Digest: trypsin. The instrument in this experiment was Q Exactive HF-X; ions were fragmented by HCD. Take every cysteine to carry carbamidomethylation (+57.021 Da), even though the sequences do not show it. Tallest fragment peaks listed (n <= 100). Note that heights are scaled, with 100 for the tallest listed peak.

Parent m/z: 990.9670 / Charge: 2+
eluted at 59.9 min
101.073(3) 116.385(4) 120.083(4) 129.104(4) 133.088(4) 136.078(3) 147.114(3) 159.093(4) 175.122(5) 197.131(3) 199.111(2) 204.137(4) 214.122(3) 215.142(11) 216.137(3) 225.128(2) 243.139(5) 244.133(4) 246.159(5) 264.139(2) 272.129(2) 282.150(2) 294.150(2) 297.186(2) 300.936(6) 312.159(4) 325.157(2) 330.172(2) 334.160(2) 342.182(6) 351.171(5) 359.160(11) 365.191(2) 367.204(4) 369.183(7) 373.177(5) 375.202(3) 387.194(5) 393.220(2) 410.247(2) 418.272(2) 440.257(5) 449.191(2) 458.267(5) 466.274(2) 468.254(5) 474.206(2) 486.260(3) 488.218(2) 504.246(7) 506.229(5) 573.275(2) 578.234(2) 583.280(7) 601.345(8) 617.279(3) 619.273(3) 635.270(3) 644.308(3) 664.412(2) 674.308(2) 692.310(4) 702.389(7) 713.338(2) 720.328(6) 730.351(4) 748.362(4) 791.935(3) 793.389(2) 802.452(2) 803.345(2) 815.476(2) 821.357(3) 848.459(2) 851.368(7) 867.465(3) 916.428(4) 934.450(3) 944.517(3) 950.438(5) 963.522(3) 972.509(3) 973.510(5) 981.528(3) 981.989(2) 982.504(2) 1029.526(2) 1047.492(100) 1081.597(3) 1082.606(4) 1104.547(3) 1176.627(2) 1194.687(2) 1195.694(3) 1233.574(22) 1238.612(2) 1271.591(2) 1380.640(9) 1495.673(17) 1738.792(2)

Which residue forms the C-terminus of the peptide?
The residue is arginine (R).

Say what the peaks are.
y1 +R at 175.122, y2 +A at 246.159, y3 +E at 375.202, y4 +E at 504.246, y5 +D at 619.273, y6 +T at 720.328, y7 +M at 851.368, y8 +V at 950.438, y9 +P at 1047.492, y10 +W at 1233.574, y10++ at 617.279, y11 +F at 1380.640, y12 +D at 1495.673, y15 +SGV at 1738.792, b2 +EI at 243.139, b3 +S at 330.172, b4 +G at 387.194, b5 +V at 486.260, b7 +DF at 748.362, b8 +W at 934.450, b2-H2O at 225.128, b3-H2O at 312.159, b4-H2O at 369.183, b5-H2O at 468.254, b6-H2O at 583.280, b7-H2O at 730.351, b8-H2O at 916.428, a2 at 215.142, a5 at 458.267, internal-PV at 197.131, internal-SGV at 244.133, internal-GVD at 272.129, internal-FW at 334.160, internal-SGVD at 359.160, internal-DFW at 449.191, imm F at 120.083, imm W at 159.093

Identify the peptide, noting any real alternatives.
EISGVDFWPVMTDEEAR
Estimated probability: 0.99

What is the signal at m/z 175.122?
The peak at m/z 175.122 is the ion y1, which here means the last residue (R), charge 1+.

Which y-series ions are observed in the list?
y1, y2, y3, y4, y5, y6, y7, y8, y9, y10, y11, y12 and y15.